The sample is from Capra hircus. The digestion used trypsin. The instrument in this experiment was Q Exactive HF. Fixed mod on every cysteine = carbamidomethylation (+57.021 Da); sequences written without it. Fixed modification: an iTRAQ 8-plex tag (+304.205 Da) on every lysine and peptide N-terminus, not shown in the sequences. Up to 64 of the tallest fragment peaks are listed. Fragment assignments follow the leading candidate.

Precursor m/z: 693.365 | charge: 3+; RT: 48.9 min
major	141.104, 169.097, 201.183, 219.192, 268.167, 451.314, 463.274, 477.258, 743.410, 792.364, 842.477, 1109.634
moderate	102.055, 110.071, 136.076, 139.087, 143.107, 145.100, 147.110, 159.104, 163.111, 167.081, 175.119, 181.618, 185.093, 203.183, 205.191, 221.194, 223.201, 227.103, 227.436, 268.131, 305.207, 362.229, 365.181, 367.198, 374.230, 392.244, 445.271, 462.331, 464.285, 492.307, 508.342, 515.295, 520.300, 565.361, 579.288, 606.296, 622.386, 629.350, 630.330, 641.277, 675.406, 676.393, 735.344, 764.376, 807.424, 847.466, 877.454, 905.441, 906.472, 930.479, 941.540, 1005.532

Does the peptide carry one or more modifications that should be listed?
Yes, the peptide has oxidation on M13.

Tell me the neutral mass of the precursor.
2077.073 Da, from (m/z − 1.00728) × 3.

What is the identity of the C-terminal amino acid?
Arginine (R)

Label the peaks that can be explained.
175.119 (y1) | 579.288 (y5) | 906.472 (y8) | 1005.532 (y9) | 362.229 (b1) | 477.258 (b2) | 606.296 (b3) | 735.344 (b4) | 792.364 (b5) | 905.441 (b6) | 941.540 (y9-64) | 877.454 (a6) | 102.055 (imm(E))

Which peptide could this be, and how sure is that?
- GDEEGIPAVVIDM[Oxidation]SGLR - 0.99

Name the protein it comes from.
Lymphocyte cytosolic protein 1 (A0A8C2SEY5), residues 388 to 404 (not unique: other genes encoding it, 5).

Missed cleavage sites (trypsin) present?
None.

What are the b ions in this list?
b1, b2, b3, b4, b5 and b6.